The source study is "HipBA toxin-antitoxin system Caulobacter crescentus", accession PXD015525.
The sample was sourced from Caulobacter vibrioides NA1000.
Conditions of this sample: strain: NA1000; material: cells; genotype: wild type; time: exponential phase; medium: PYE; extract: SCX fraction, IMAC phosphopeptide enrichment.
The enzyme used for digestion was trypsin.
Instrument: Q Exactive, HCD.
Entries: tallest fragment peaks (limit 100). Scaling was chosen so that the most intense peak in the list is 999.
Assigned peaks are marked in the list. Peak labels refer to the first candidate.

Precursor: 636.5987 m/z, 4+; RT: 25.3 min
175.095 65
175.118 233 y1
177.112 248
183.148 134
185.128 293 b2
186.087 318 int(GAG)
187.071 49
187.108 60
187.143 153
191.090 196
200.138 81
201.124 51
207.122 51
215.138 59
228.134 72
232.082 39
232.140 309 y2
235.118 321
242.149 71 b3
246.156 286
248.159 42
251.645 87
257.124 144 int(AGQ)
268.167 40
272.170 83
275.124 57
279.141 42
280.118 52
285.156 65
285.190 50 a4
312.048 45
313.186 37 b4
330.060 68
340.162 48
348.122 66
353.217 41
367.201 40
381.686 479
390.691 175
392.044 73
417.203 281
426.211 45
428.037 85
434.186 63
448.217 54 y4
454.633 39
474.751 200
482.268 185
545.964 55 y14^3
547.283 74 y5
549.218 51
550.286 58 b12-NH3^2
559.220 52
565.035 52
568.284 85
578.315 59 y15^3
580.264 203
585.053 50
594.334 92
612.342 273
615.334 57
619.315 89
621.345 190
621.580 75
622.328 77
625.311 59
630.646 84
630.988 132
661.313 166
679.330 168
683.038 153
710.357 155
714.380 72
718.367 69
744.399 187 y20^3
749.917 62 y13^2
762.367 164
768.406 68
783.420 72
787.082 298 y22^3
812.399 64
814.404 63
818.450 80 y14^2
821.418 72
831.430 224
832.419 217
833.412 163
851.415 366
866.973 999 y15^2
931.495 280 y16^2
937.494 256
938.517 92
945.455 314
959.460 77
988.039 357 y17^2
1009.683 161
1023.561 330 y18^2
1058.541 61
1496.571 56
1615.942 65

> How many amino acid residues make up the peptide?
It has 24 residues.

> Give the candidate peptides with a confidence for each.
AIGAGQALEPHAQRIEQILVTDGR
Chance of being right: 0.99
Probable co-eluting peptide: HHAAYVTALNGLLNGDDK/3 at m/z 636.99, with b2 275.124, y4 434.186, b5 580.264, y6 661.313, b6 679.330, b8 851.415, y9 945.455, y10 1058.541